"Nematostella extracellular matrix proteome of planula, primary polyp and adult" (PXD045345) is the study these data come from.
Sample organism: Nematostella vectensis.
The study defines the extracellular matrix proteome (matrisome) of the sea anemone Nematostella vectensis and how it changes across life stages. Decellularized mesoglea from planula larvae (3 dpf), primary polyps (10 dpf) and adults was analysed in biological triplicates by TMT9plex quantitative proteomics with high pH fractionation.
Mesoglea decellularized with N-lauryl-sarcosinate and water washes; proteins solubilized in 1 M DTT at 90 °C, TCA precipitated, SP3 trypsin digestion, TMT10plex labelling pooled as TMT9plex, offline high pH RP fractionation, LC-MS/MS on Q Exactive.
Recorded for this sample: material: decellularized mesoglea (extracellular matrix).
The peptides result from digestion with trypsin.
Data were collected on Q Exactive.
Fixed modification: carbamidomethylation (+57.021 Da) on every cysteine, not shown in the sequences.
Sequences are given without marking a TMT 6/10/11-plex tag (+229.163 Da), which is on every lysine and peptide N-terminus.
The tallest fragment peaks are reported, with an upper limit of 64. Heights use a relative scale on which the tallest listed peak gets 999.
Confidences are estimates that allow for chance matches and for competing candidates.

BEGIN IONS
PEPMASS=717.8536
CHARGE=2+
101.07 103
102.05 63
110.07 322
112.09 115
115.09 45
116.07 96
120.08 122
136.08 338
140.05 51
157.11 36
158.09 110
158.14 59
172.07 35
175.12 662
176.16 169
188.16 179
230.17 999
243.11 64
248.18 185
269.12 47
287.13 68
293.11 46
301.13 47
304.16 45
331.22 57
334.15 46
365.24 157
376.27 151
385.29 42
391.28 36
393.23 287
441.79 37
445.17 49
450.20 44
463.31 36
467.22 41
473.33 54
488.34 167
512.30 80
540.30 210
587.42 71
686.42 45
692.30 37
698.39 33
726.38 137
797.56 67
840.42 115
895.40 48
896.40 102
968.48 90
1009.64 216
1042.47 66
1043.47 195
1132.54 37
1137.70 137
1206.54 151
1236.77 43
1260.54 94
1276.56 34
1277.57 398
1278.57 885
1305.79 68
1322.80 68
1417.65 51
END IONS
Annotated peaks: 175.12 y1; 304.16 y2; 467.22 y3; 895.40 y6; 1042.47 y7; 393.23 b1; 540.30 b2; 726.38 b3; 840.42 b4; 968.48 b5; 157.11 y1-H2O; 158.09 y1-NH3; 287.13 y2-NH3; 450.20 y3-NH3; 692.30 y5-NH3; 365.24 a1; 512.30 a2; 698.39 a3; 101.07 imm Q; 102.05 imm E; 112.09 imm R-NH3; 120.08 imm F; 136.08 imm Y; 230.17 whole tag
Peptide: YFWNQYER
ID confidence: 99%
Theoretical neutral mass: 1433.6931 Da; Mass error: -0.3 ppm; Share of listed intensity explained: 46%; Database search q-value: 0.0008; Source protein: Endothelin-converting enzyme 1 (NEMVEDRAFT_v1g172129, A7SMH5); Location: 429-436; Organism: Nematostella vectensis; Neutral mass: 1433.693 Da